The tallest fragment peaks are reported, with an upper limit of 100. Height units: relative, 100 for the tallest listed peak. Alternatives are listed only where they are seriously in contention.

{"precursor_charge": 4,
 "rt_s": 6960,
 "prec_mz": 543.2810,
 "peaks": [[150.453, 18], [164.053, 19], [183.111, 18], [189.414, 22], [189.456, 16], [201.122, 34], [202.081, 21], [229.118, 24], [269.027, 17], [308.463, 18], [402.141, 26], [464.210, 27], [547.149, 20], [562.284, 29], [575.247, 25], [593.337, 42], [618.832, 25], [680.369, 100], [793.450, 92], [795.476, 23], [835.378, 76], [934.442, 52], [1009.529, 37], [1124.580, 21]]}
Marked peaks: 593.337: y5 | 680.369: y6 | 793.450: y7 | 1009.529: y9 | 562.284: y10++ | 618.832: y11++ | 464.210: b4 | 835.378: b7 | 934.442: b8 | 183.111: int(LS-H2O) | 201.122: int(LS) | 202.081: int(NS) | 229.118: int(DL)
Match: YGKDLEEVLNSELSGNFKK - 0.90
Mass error: -0.2 ppm | Explained intensity: 72% | Bonds covered: 8 of 18 | Observed mass: 2169.095 Da

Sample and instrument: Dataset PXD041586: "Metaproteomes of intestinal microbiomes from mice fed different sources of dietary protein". Sample conditions: strain: C57BL/6J; material: feces; treatment: 20% casein protein diet. Digestion protease: trypsin. Instrument used: Q Exactive HF. Fragmentation used: HCD.